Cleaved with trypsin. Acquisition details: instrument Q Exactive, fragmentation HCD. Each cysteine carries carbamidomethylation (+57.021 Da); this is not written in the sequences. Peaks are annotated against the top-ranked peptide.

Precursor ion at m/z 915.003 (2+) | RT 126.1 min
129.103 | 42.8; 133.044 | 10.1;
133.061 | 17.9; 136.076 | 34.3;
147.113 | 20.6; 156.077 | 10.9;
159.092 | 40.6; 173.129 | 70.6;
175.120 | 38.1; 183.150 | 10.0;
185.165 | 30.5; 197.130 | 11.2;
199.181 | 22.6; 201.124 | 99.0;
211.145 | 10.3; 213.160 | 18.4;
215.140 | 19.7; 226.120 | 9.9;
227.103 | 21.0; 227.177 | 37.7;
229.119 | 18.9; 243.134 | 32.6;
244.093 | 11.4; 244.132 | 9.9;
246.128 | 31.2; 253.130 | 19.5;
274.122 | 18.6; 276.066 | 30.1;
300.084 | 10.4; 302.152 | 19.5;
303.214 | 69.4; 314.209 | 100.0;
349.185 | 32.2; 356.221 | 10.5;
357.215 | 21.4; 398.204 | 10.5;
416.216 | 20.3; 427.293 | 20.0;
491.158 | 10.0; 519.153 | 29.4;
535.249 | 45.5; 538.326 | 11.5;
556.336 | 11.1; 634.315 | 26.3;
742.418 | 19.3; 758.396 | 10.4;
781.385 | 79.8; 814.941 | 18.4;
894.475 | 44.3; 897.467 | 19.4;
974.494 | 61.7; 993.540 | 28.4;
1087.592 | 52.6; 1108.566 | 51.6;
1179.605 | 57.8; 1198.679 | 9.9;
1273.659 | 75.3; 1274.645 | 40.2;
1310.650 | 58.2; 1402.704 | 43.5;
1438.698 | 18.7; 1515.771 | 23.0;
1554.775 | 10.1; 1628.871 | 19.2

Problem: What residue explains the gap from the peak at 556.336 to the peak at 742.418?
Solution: With a residue mass of 186.079, tryptophan (W) matches the gap of 186.082.

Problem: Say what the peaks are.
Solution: 175.120: y(1) | 303.214: y(2) | 974.494: y(8) | 1273.659: y(10) | 1402.704: y(11) | 758.396: y(12)^2+ | 1628.871: y(13) | 814.941: y(13)^2+ | 201.124: b(2) | 314.209: b(3) | 427.293: b(4) | 556.336: b(5) | 742.418: b(6) | 538.326: b(5)-H2O | 173.129: a(2) | 185.165: int. VL-CO | 199.181: int. LL-CO | 213.160: int. VL | 215.140: int. LE-CO | 227.177: int. LL | 243.134: int. LE | 244.093: int. NE | 244.132: int. DK | 356.221: int. LLE | 159.092: imm W

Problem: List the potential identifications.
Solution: TVLLEWINEELADKR, secure